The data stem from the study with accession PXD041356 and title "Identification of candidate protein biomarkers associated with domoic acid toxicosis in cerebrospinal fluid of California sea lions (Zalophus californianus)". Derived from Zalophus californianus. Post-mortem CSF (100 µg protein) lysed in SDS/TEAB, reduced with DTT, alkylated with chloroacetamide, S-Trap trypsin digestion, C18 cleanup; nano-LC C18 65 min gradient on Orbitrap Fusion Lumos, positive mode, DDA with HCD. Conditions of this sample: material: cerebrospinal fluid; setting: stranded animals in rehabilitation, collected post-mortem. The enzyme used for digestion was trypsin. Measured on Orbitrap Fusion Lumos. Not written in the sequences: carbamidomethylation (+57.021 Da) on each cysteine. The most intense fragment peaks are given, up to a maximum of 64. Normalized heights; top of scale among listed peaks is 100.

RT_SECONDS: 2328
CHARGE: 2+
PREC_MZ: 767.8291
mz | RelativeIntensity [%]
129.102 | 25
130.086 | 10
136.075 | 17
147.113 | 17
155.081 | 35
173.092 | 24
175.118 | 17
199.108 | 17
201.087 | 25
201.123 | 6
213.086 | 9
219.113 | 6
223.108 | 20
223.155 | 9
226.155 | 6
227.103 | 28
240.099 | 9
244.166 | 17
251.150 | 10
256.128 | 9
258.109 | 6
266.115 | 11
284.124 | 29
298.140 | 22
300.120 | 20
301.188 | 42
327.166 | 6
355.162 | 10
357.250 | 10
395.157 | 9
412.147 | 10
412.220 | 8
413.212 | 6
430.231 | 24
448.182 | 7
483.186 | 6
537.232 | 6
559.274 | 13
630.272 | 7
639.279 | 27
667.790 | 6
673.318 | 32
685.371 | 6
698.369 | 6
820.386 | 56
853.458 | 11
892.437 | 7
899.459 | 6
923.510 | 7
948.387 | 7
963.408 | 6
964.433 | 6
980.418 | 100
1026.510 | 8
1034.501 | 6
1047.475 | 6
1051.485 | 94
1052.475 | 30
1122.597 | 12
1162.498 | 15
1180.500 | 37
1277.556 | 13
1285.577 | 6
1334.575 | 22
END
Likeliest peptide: AEGPEACFNEEGPK, 99%
Theoretical neutral mass: 1533.6406 Da
Precursor error: +2.0 ppm
Cleavages seen: 11 of 13
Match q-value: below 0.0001
Protein: Afamin isoform X1 (AFM, A0A6J2DHZ3)
Protein positions: 583-596
Protein's organism: Zalophus californianus
Observed mass: 1533.644 Da
Order not fixed by the main ion series: A1-E2, E5-A6
Identified fragments: 129.102 = y1-H2O+, 130.086 = y1-NH3+, 147.113 = y1+, 155.081 = int(GP), 173.092 = a2+, 199.108 = int(PE-CO), 201.087 = b2+, 226.155 = y2-H2O+, 227.103 = int(PE), 240.099 = b3-H2O+, 244.166 = y2+, 258.109 = b3+, 266.115 = int(EGP-H2O), 284.124 = int(EGP), 298.140 = int(PEA), 301.188 = y3+, 327.166 = a4+, 355.162 = b4+, 412.220 = y4-H2O+, 430.231 = y4+, 537.232 = b6-H2O+, 559.274 = y5+, 630.272 = y11-H2O++, 639.279 = y11++, 667.790 = y12++, 673.318 = y6+, 820.386 = y7+, 980.418 = y8+, 1162.498 = y10-H2O+, 1180.500 = y10+, 1277.556 = y11+, 1334.575 = y12+